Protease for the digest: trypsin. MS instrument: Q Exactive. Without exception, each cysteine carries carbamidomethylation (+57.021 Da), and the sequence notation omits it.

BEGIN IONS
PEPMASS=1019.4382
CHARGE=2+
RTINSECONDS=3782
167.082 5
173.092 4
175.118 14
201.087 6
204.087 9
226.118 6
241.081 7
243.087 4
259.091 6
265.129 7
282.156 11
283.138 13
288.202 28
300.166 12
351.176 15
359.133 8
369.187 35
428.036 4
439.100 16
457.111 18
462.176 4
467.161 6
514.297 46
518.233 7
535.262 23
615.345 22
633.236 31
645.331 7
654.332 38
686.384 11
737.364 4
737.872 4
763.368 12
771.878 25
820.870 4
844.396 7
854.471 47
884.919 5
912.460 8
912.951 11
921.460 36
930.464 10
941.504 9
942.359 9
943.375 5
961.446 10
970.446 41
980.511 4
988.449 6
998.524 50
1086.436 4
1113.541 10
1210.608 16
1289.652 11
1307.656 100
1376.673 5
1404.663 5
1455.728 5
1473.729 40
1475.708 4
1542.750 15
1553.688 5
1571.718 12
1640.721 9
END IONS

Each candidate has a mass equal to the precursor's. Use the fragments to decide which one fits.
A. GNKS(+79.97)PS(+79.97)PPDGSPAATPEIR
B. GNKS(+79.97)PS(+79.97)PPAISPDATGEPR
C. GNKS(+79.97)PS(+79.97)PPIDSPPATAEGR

A, sequence GNKS(+79.97)PS(+79.97)PPDGSPAATPEIR.

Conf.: 0.99
Assignments:
  173.092 int. AT
  175.118 y1
  282.156 b3-H2O
  283.138 b3-NH3
  288.202 y2
  300.166 b3
  369.187 b4-H3PO4
  467.161 b4
  514.297 y4
  615.345 y5
  633.236 b6-H3PO4
  645.331 y13-H2O^2
  654.332 y13^2
  686.384 y6
  737.364 y15-H3PO4^2
  737.872 y15-H3PO4^2 13C
  820.870 y16-H3PO4^2
  854.471 y8
  884.919 y17-H3PO4^2
  941.504 y9
  970.446 p-H3PO4^2
  980.511 y10-H2O
  998.524 y10
  1113.541 y11
  1210.608 y12
  1289.652 y13-H2O
  1307.656 y13
  1376.673 y14-H3PO4
  1473.729 y15-H3PO4
  1553.688 y15-H2O
  1571.718 y15
  1640.721 y16-H3PO4